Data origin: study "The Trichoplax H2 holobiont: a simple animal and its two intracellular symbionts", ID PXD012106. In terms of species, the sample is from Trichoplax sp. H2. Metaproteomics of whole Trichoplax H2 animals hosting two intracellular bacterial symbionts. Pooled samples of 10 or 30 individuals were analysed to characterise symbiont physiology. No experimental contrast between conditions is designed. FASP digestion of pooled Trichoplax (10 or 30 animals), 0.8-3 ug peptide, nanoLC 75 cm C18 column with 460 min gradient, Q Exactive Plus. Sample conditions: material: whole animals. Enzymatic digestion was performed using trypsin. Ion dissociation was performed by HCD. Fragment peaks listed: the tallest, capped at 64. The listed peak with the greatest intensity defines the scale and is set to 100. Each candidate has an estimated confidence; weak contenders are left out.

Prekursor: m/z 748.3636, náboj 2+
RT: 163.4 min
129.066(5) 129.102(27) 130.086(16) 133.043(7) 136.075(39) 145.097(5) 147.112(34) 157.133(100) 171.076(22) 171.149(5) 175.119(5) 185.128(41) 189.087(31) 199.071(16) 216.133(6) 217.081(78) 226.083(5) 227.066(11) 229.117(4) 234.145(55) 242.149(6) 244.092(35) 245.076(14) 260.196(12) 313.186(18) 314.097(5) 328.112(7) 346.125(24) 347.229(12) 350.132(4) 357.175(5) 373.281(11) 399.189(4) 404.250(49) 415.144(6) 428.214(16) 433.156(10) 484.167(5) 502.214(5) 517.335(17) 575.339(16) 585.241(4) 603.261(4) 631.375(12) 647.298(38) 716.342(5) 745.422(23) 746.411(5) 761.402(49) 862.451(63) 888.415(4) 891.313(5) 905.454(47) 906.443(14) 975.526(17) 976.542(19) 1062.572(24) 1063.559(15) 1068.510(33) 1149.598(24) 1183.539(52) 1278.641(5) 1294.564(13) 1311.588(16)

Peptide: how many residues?
It has 13 residues.

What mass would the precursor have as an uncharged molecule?
Applying (m/z − 1.00728) × 2 yields 1494.713 Da.

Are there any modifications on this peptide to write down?
Yes. The peptide carries the following: carbamidomethylation on C6.

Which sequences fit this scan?
- ALQDYC(cam)NNLGLSK 0.99

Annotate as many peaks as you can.
129.10 is y1-H2O, 130.09 is y1-NH3, 133.04 is imm(C(cam)), 136.08 is imm(Y), 147.11 is y1, 157.13 is a2, 185.13 is b2, 216.13 is y2-H2O, 234.15 is y2, 242.15 is internal LQ, 244.09 is internal QD, 313.19 is b3, 347.23 is y3, 357.18 is internal LQD, 404.25 is y4, 428.21 is b4, 517.34 is y5, 631.38 is y6, 647.30 is y11-H2O++, 745.42 is y7, 888.42 is y8-NH3, 905.45 is y8, 1068.51 is y9, 1183.54 is y10, 1294.56 is y11-NH3, 1311.59 is y11